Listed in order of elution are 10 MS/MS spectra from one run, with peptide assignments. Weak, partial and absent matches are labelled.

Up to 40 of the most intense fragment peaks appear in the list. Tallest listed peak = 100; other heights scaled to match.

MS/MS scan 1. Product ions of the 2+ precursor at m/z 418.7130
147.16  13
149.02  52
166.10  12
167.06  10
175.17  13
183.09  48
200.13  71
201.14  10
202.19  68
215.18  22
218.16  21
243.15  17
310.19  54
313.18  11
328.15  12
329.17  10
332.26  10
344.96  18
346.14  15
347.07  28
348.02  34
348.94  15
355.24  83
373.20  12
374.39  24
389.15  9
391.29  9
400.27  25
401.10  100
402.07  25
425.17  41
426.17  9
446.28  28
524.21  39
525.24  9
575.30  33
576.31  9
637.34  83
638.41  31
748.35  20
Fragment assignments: 147.16 y1+, 310.19 y2+, 425.17 y3+, 524.21 y4+, 637.34 y5+, 200.13 b2+, 313.18 b3+, 748.35 y6-NH3+, 183.09 b2-NH3+, 426.17 y3+ M+1, 525.24 y4+ M+1, 638.41 y5+ M+1
Candidate: AQLVDM[+31.9898]K, probability 90%
Formula: C34H61N9O13S | Matched intensity: 37% | Bonds covered: 5 of 6 | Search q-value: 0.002 | Measured neutral mass: 835.411 Da

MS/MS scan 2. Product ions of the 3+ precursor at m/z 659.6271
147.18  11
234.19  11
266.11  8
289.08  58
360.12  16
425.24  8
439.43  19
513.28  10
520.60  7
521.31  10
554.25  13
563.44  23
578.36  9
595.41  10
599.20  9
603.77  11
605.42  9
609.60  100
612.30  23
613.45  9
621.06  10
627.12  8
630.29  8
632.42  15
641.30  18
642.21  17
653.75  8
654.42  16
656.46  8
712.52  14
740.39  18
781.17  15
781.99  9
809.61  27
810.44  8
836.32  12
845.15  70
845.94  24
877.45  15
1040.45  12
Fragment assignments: 147.18 y1+, 234.19 y2+, 612.30 y6+, 740.39 y7+, 877.45 y8+, 439.43 y8++, 1040.45 y9+, 599.20 y11++, 712.52 y13++, 781.17 y14++, 809.61 y15++, 845.15 y16++, 609.60 y17+++, 289.08 b2+, 360.12 b3+, 554.25 b5+, 653.75 parent-H2O+++, 613.45 y6+ M+1
Candidate: C[+47.9847]HAGHLNGVYHQGGTYSK, probability 90%
Formula: C83H121N27O28S | Matched intensity: 63% | Bonds covered: 12 of 17 | Measured neutral mass: 1975.859 Da

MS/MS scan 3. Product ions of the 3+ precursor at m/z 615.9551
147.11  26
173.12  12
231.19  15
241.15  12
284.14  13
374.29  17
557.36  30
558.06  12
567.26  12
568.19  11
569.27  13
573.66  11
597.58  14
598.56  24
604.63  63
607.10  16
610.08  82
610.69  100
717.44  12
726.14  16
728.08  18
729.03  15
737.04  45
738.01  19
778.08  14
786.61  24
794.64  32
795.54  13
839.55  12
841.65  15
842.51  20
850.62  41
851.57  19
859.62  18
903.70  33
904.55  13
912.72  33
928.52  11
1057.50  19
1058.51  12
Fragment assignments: 147.11 y1+, 374.29 y3+, 794.64 y13++, 786.61 b13++, 850.62 b14++, 241.15 b2-H2O+, 841.65 b14-H2O++, 231.19 a2+ or b4++, 728.08 b12-H2O++ or y12-H2O++, 737.04 y12++ or b12++, 610.08 parent-H2O+++
Candidate: EEDSLHWQRPGDVQK + a sodium ion in place of a proton (+21.982 Da) (site open), probability 35%
Measured neutral mass: 1844.843 Da

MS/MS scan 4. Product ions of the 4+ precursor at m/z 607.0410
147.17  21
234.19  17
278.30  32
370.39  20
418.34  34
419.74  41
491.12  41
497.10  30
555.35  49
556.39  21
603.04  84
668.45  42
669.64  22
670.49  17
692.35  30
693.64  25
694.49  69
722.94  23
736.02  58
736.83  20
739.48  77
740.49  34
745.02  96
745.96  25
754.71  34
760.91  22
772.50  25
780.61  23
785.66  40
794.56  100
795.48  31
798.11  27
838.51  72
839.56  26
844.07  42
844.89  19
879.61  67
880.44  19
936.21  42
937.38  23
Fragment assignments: 147.17 y1+, 234.19 y2+, 418.34 y4+, 555.35 y5+, 278.30 y5++, 668.45 y6+, 739.48 y7+, 370.39 y7++, 838.51 y8+, 754.71 y14++, 798.11 y15++, 694.49 b13++, 745.02 b14++, 794.56 b15++, 844.07 b16++, 879.61 b17++, 936.21 b18++, 736.02 b14-H2O++, 556.39 y5+ M+1, 669.64 y6+ M+1, 740.49 y7+ M+1, 839.56 y8+ M+1
Candidate: QQNAQGGFSSTQDTVVALHALSK + a calcium ion in place of two protons (+37.947 Da) (site open), probability 40%
Measured neutral mass: 2424.135 Da

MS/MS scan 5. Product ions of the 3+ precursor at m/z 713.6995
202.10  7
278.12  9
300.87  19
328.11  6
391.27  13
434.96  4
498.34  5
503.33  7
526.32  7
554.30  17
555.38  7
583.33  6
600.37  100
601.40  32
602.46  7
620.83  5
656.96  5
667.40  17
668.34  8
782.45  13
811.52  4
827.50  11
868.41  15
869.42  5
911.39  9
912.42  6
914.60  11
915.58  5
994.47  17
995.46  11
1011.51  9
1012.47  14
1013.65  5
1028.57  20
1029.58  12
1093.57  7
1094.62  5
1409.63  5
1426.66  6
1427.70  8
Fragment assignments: 914.60 y8+, 1011.51 y9+, 994.47 y9-NH3+, 300.87 y4++ or b6++, 600.37 y4+ or b6+, 915.58 y8+ M+1, 995.46 y9-NH3+ M+1
Candidate: GFPGIQGRKGEPGEGAYVYR isolated at M+1, probability 30%; or YHEQLGTQALVELFESFK, probability 15%
Measured neutral mass: 2138.077 Da (M+1 peak)

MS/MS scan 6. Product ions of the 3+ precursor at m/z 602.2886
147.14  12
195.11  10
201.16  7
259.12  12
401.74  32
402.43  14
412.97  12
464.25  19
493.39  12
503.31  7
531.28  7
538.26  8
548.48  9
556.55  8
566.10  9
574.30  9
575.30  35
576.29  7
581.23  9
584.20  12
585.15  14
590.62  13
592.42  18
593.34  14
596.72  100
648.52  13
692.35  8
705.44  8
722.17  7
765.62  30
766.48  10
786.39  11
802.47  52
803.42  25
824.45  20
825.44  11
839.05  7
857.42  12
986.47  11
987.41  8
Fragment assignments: 147.14 y1+, 464.25 y4+, 592.42 y5+, 705.44 y6+, 802.47 y7+, 401.74 y7++, 548.48 y10++, 648.52 y12++, 722.17 y13++, 765.62 y14++, 839.05 y15++, 574.30 y5-H2O+, 575.30 y5-NH3+, 259.12 b2-NH3+, 692.35 b6-H2O+, 493.39 b9-H2O++ or b4-NH3+, 596.72 parent-H2O+++, 576.29 y5-NH3+ M+1, 803.42 y7+ M+1
Candidate: QM[+15.9949]SFSLAAEPIQGPYK plus a sodium ion in place of a proton (+21.982 Da), site not determined, probability 90%
Measured neutral mass: 1803.844 Da

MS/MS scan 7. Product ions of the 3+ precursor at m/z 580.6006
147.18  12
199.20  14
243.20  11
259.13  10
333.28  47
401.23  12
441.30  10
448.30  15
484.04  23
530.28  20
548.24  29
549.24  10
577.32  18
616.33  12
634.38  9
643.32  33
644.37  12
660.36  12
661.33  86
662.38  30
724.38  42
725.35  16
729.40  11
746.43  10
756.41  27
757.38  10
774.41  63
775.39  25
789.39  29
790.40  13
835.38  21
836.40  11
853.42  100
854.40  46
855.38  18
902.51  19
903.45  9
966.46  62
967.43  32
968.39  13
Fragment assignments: 147.18 y1+, 333.28 y2+, 448.30 y3+, 577.32 y4+, 724.38 y5+, 853.42 y6+, 966.46 y7+, 484.04 y7++, 548.24 b5+, 774.41 b7+, 835.38 y6-H2O+, 401.23 b4-H2O+, 530.28 b5-H2O+, 643.32 b6-H2O+, 756.41 b7-H2O+, 661.33 b6+ or y10++, 549.24 b5+ M+1, 644.37 b6-H2O+ M+1, 725.35 y5+ M+1, 757.38 b7-H2O+ M+1, 775.39 b7+ M+1, 854.40 y6+ M+1, 967.43 y7+ M+1
Candidate: M[+31.9898]GPTELLIEM[+15.9949]EDWK, probability 85%
Formula: C75H118N16O27S2 | Matched intensity: 76% | Bonds covered: 8 of 13 | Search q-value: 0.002 | Measured neutral mass: 1738.780 Da

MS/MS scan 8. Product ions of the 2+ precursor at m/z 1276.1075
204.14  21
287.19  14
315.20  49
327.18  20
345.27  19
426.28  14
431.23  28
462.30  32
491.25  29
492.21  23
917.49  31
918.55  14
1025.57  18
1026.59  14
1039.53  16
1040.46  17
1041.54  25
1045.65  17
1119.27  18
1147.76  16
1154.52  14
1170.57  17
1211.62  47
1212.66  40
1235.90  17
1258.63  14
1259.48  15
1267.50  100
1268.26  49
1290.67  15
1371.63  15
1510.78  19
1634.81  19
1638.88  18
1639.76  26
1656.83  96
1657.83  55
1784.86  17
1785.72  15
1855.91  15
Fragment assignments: 431.23 y4+, 1656.83 y15+, 1784.86 y16+, 1855.91 y17+, 1045.65 y19++, 1119.27 y20++, 315.20 b3+, 462.30 b4+, 1290.67 b11+, 1638.88 y15-H2O+, 1639.76 y15-NH3+, 287.19 a3+, 1634.81 a15+, 1267.50 parent-H2O++, 1657.83 y15+ M+1, 1785.72 y16+ M+1
Candidate: NSLFFSAQPFEITASTNNEGNLK with a sodium ion in place of a proton (+21.982 Da) (unlocalised), probability 40%
Measured neutral mass: 2550.200 Da

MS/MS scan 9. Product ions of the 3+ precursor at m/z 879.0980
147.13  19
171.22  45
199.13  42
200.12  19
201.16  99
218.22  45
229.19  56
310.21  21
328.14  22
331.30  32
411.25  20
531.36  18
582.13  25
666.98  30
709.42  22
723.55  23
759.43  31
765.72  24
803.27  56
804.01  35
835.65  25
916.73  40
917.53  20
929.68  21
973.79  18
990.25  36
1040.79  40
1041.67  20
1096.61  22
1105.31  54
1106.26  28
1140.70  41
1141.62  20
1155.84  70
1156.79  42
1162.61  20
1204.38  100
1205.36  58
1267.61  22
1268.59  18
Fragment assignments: 147.13 y1+, 218.22 y2+, 331.30 y3+, 531.36 y5+, 759.43 y7+, 929.68 y9+, 1140.70 y11+, 916.73 y16++, 990.25 y17++, 1040.79 y18++, 1105.31 y19++, 1155.84 y20++, 1204.38 y21++, 229.19 b2+, 201.16 a2+, 1141.62 y11+ M+1
Candidate: VEPTETFYYIDDPNGLEVSIIAK + a sodium ion in place of a proton (+21.982 Da) (site open), probability 90%
Measured neutral mass: 2634.272 Da

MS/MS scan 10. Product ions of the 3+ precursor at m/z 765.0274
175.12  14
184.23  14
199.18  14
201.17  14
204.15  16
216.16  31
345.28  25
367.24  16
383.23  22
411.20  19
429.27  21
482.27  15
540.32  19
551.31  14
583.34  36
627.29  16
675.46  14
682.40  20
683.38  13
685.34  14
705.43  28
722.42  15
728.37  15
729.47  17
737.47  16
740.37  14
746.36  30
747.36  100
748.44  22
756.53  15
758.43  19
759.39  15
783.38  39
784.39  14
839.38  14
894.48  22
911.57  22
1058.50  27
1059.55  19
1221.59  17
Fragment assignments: 204.15 y2+, 367.24 y3+, 184.23 y3++, 482.27 y4+, 583.34 y5+, 682.40 y6+, 783.38 y7+, 911.57 y8+, 1058.50 y9+, 1221.59 y10+, 675.46 y11++, 429.27 b4+, 758.43 b7+, 894.48 y8-NH3+, 411.20 b4-H2O+, 540.32 b5-H2O+, 627.29 b6-H2O+, 740.37 b7-H2O+, 839.38 b8-H2O+, 199.18 a2+, 784.39 y7+ M+1, 1059.55 y9+ M+1
Candidate: EPCVESLVSQYFQTVTDYGK, probability 99%
Formula: C102H153N23O35S | Matched intensity: 50% | Bonds covered: 12 of 19 | Measured neutral mass: 2292.060 Da

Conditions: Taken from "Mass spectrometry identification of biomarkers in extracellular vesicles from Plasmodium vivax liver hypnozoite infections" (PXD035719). Plasma-derived extracellular vesicles from P. vivax-infected liver-chimeric FRG huHep mice were profiled by proteomics. Mice were uninfected, infected by mosquito bite or intravenous sporozoites, and some were treated with MMV048, tafenoquine or DMSO to enrich latent hypnozoites. The aim is to find parasite proteins in EVs as hypnozoite biomarkers. Sample details: material: plasma extracellular vesicles. Proteins were proteolysed with trypsin. Spectra were recorded on Orbitrap Fusion Lumos using HCD fragmentation. MS2 resolution: low (0.5 m/z tolerance).